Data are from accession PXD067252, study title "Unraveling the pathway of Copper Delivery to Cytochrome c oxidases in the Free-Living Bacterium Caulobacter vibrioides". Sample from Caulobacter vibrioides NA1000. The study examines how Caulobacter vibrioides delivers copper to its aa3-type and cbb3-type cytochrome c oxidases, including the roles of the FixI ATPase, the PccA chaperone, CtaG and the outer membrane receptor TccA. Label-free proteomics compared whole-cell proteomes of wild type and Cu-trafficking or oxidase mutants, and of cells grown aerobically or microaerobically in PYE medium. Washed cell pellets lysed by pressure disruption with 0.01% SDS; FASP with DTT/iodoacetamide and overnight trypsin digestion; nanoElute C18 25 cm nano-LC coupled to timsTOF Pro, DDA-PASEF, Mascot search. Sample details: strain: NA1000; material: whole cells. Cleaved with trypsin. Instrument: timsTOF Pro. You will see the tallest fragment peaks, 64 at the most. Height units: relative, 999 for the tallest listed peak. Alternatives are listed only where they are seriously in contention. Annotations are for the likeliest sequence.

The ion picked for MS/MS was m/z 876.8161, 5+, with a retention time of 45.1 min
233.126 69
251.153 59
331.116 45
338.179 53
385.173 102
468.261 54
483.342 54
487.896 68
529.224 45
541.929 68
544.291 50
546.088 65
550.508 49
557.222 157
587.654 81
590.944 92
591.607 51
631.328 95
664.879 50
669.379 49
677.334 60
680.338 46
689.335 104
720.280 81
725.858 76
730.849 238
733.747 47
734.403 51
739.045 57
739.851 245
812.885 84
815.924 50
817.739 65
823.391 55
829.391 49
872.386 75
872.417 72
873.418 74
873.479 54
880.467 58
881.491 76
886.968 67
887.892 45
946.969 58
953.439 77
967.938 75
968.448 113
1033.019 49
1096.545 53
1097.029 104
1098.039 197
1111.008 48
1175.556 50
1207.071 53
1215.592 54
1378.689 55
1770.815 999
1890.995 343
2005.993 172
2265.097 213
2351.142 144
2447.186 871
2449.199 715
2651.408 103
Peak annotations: {"734.403": "y12^2", "815.924": "y13^2", "544.291": "y13^3", "1890.995": "y15", "2005.993": "y16", "1096.545": "y18^2", "1175.556": "y20^2", "2447.186": "y21", "251.153": "b2", "689.335": "b12^2", "739.851": "b13^2", "1770.815": "b15", "590.944": "b15^3", "1215.592": "y21-NH3^2", "680.338": "b12-H2O^2", "730.849": "b13-H2O^2", "812.885": "b14-NH3^2", "873.418": "p-NH3^5", "385.173": "int PSAE", "557.222": "int TYEY"}
Possible peptides: {"HLTGQDHSWTTITYEYPSAEGDPYYPIPRPENQELFK": "90%"}
Modifications: none
Molecular formula: C200H283N49O63
Precursor mass error: -0.1 ppm
Backbone bonds with an ion: 11 of 36
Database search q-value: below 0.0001
Source protein: UDP-galactopyranose mutase (CCNA_00465, A0A0H3C4Q9)
Location: 291-327
Protein's organism: Caulobacter vibrioides
Measured neutral mass: 4379.044 Da
Residues whose order the peaks leave open: H1-L2, T3-I12, Y14-E15, S18-A19, E20-G21, P23-Y24, P26-K37